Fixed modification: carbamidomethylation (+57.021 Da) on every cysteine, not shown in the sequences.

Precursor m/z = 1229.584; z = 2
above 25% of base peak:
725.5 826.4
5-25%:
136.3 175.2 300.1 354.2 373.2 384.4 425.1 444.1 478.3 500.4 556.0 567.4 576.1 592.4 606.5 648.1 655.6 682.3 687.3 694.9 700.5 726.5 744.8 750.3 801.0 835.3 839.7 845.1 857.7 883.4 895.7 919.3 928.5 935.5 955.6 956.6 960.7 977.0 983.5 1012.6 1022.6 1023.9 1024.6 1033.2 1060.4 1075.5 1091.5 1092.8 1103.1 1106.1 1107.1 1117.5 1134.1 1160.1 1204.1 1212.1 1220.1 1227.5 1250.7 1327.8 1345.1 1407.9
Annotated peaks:
m/z 725.5: y(6)+
m/z 826.4: y(7)+
m/z 955.6: y(8)+
m/z 1327.8: y(12)+
m/z 373.2: b(4)+
m/z 687.3: b(8)+
m/z 384.4: y(3)-H2O+
m/z 655.6: y(12)-H2O++
m/z 175.2: y(1)+ or a(2)+
m/z 726.5: y(6)+ isotope
m/z 956.6: y(8)+ isotope
Proposed peptide: DSVAGGSIESVEATEAETPPENLR
Confidence in the match: fairly confident, 90%
Close rivals: none close
PTMs: none; Formula: C101H164N28O43; Calculated monoisotopic mass: 2457.1507 Da; Matched intensity: 32%; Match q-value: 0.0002; Precursor neutral mass: 2457.153 Da

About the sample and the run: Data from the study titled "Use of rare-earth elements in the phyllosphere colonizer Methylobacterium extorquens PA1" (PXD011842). The sample was prepared from Methylorubrum extorquens PA1. Sample details: strain: PA1; material: bacterial cells; setting: in planta (Arabidopsis thaliana phyllosphere). The proteins underwent trypsin digestion. Spectra were acquired by HCD fragmentation; the instrument was Orbitrap Fusion. Fragments were measured at unit resolution, so match them within 0.5 m/z.